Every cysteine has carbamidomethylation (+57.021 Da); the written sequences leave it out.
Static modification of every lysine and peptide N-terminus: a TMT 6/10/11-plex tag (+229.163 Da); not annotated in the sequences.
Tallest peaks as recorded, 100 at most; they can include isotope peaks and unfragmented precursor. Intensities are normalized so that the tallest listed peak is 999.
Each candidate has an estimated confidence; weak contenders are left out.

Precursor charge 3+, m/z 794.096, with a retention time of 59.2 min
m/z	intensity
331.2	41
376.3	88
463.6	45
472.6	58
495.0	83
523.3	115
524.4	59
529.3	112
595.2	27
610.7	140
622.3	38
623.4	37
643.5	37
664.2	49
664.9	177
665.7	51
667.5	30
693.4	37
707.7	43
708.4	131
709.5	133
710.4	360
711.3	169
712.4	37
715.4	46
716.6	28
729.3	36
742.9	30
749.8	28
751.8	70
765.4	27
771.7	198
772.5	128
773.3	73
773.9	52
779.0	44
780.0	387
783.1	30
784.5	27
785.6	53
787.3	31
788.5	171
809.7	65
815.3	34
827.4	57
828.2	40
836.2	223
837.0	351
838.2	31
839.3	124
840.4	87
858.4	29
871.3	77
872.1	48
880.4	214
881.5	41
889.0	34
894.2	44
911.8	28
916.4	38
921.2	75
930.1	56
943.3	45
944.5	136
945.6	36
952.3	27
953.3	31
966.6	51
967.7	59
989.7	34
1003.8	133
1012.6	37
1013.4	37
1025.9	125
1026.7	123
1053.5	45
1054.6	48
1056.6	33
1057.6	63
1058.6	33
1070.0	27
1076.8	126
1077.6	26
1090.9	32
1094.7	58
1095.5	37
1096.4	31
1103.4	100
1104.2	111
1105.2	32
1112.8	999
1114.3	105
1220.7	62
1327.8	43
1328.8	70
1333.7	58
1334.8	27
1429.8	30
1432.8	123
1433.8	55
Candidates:
  TYTDELTPIESAVSVFK plus a sodium ion in place of a proton (+21.982 Da), site not determined	very likely, 90%
Protein's organism: Homo sapiens; Measured neutral mass: 2379.266 Da
Labelled peaks: y1 at 376.3, y2 at 523.3, y3 at 622.3, y4 at 709.5, y7 at 966.6, y10 at 1327.8, y12²⁺ at 771.7, y13²⁺ at 836.2, y16²⁺ at 1025.9, b1 at 331.2, b3 at 595.2, b4 at 710.4, b5 at 839.3, b6 at 952.3, b7 at 1053.5, b14²⁺ at 880.4, p-H2O³⁺ at 788.5, b4 isotope at 711.3

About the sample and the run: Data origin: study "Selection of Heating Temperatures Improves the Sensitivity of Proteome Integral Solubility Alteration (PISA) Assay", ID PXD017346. Derived from Homo sapiens. The study evaluates how the choice of heating temperatures affects the sensitivity of the proteome integral solubility alteration (PISA) thermal shift assay. Human cell line lysate was treated with a ligand (here 10 mM NAD) or control, heated at selected temperatures (52 and 54 °C), and the soluble fractions were compared by TMT-based quantitative proteomics. Recorded for this sample: material: cell line lysate. The protease used was trypsin. How were the spectra acquired? On Orbitrap Fusion, using CID. The fragment scans are low resolution (about ±0.5 m/z).